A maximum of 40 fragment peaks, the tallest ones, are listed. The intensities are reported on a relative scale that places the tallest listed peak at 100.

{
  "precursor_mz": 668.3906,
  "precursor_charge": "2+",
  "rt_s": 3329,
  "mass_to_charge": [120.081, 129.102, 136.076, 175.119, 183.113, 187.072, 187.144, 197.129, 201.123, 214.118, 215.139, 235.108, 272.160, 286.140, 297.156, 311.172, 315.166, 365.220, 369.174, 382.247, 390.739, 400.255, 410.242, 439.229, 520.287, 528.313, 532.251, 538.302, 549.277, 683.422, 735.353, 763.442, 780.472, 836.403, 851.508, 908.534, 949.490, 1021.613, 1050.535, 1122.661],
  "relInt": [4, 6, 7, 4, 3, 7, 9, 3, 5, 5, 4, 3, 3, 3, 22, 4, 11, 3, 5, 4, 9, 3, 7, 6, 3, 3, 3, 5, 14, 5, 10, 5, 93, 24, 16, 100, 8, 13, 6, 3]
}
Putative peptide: GGVTIGAPPVALGAR - confident, 99%
Molecular formula: C59H102N18O17; Calculated monoisotopic mass: 1334.7670 Da; Mass error: -0.3 ppm; Matched intensity: 73%; Bonds covered: 7 of 14; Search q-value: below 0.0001; Source protein: C3H1-type domain-containing protein (SMACR_07683, A0A8S9A226); Species: Sordaria macrospora; Order not fixed by the main ion series: G1-V3, P9-A14
Ions assigned: 175.119 y1, 183.113 int. VT-H2O, 187.144 int. TI-CO, 197.129 int. PV, 201.123 int. VT, 214.118 b3, 215.139 int. TI, 272.160 int. TIG, 297.156 b4-H2O, 315.166 b4, 365.220 int. APPV, 390.739 y8++, 410.242 b5-H2O, 538.302 b7-H2O, 683.422 y7, 763.442 y8-NH3, 780.472 y8, 851.508 y9, 908.534 y10, 1021.613 y11, 1122.661 y12
Further peaks fit a co-eluting peptide: GEVTITWPYNR (2+, m/z 668.34): 187.072 b2, 286.140 b3, 549.277 y4, 735.353 y5, 836.403 y6, 949.490 y7, 1050.535 y8

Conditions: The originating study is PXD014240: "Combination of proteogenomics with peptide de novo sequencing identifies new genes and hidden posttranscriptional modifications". Species of origin: Sordaria macrospora. Recorded for this sample: strain: R19027 (wild type); genotype: wild type; genome: PRJNA391581; material: mycelium; time: 7 days; medium: BMM liquid medium; method: trypsin digestion, pH 8. Digestion was done with trypsin.